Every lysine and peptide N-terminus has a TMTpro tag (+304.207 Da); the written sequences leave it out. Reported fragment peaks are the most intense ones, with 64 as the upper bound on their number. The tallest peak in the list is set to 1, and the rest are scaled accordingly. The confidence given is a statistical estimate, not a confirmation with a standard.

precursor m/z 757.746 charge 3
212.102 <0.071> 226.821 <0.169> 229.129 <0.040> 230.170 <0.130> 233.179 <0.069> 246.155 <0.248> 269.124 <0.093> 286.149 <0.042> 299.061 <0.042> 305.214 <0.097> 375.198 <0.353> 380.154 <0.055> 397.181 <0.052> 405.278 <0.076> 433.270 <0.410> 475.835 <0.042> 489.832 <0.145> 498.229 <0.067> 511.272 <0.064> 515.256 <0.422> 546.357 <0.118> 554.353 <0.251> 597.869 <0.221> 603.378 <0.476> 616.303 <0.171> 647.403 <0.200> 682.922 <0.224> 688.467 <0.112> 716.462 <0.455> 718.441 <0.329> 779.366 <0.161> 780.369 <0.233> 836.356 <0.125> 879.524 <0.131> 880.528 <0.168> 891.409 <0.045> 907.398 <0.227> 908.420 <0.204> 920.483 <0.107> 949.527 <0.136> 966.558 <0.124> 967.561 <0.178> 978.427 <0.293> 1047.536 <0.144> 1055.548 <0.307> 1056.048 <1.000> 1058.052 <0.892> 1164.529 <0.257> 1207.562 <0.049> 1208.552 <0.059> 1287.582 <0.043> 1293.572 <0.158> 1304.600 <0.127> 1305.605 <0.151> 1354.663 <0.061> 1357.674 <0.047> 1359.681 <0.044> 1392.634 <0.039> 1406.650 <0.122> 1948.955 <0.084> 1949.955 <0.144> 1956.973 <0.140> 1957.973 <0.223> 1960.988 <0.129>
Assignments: 246.155 -> y2, 375.198 -> y3, 836.356 -> y7, 907.398 -> y8, 978.427 -> y9, 1164.529 -> y11, 1293.572 -> y12, 1406.650 -> y13, 433.270 -> b1, 489.832 -> b3^2, 554.353 -> b4^2, 597.869 -> b5^2, 647.403 -> b6^2, 682.922 -> b7^2, 718.441 -> b8^2, 229.129 -> y2-NH3, 405.278 -> a1, 305.214 -> whole tag
Candidate sequences:
#1 QKLESVAAMSQDEAR (99%)
Protein match: Ribonuclease Y 1 (rny1, Q6MNQ3) | Protein's organism: Bdellovibrio bacteriovorus | Neutral mass: 2270.216 Da | Order taken from the database: M9-D12, A14-R15
Looks chimeric with: QIGIYSPNGQQYTPQDR, charge 3, m/z 757.06; its peaks: 515.256 -> y4, 546.357 -> b2, 603.378 -> b3, 616.303 -> y5, 716.462 -> b4, 779.366 -> y6, 879.524 -> b5, 966.558 -> b6

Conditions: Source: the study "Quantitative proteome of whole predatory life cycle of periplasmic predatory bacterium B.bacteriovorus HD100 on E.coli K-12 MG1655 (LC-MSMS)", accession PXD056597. Source organism: Bdellovibrio bacteriovorus HD100. The sample: strain: HD100 and K-12 MG1655; material: cell pellet; genotype: wild type; medium: Ca/HEPES buffer. The proteins were cleaved with trypsin. The spectra were recorded on Orbitrap Fusion Lumos.